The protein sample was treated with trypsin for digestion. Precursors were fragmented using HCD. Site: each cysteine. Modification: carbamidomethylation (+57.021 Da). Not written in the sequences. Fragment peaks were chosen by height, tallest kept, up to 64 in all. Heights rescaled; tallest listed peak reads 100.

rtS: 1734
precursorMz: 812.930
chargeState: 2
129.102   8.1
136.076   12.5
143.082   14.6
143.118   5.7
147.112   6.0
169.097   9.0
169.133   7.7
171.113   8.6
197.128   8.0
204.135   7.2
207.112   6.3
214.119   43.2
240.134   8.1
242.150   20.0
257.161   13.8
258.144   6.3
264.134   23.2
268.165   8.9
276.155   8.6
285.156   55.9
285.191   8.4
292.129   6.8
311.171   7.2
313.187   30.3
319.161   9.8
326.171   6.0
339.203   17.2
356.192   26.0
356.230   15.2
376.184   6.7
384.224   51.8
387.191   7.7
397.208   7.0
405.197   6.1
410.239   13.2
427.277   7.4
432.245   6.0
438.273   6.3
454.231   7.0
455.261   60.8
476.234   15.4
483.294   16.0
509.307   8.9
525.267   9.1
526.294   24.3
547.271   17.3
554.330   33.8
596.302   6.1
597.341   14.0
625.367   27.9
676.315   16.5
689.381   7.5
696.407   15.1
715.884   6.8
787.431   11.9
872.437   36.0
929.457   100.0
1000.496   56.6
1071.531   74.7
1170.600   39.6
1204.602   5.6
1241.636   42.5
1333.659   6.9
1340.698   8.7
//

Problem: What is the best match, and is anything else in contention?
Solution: AAAAVAVAAGPVEAAEEK - very strong

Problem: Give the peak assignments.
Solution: {"y1-18": 129.102, "b2": 143.082, "internal AV-28": 143.118, "y1": 147.112, "internal PV-28": 169.133, "internal AV": 171.113, "internal PV": 197.128, "b3": 214.119, "internal AAV": 242.150, "a4": 257.161, "y2-18": 258.144, "y2": 276.155, "b4": 285.156, "internal AAAV": 313.187, "internal PVE": 326.171, "a5": 356.230, "b5": 384.224, "y3-18": 387.191, "internal PVEA": 397.208, "y3": 405.197, "b6": 455.261, "y4": 476.234, "y5": 547.271, "b7": 554.330, "b8": 625.367, "y6": 676.315, "b9": 696.407, "y8": 872.437, "y9": 929.457, "y10": 1000.496, "y11": 1071.531, "y12": 1170.600, "y13": 1241.636, "y14": 1340.698}

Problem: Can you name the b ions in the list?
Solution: b2, b3, b4, b5, b6, b7, b8 and b9.

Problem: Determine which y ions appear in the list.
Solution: y1, y2, y3, y4, y5, y6, y8, y9, y10, y11, y12, y13 and y14.